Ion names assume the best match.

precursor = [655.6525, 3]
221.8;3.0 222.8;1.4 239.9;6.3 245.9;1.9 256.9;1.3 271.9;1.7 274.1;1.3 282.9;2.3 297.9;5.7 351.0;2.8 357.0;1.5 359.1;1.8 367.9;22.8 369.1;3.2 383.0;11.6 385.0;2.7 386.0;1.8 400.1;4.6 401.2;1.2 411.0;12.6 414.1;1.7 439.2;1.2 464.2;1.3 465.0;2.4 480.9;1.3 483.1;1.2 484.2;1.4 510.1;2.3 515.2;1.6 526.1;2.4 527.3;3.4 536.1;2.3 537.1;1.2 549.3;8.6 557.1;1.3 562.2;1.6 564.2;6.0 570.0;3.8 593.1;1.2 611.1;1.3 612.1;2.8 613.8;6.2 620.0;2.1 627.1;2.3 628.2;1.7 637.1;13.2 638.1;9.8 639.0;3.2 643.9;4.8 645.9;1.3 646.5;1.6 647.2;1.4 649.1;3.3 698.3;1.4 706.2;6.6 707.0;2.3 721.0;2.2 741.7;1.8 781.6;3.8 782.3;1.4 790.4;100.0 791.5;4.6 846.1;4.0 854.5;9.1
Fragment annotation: 400.1 y3 +PRK; 549.3 y9^2; 613.8 y10^2 +E; 790.4 y14^2; 854.5 y15^2 or y7-17; 401.2 y3 isotope
Putative peptide: EQQPANAEPEEQVDPRK
Estimated confidence: near certain, 99%
Theoretical neutral mass: 1963.9235 Da
Explained intensity: 39%
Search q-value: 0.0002
Source protein: Ion-translocating oxidoreductase complex subunit C (rsxC, P77611)
Protein positions: 668-684
Observed mass: 1963.936 Da

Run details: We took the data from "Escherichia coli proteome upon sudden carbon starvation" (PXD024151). Taxon: Escherichia coli. The study compares the proteome of Escherichia coli in exponential growth in LB with cells that were suddenly shifted to carbon-free M9 salts for 4 hours. Each condition has two biological replicates, analysed label-free. Recorded for this sample: material: cells. The proteins were cleaved with trypsin. Note that the data were acquired on LTQ Orbitrap Elite with CID fragmentation. Expect fragment mass errors of up to 0.5 m/z.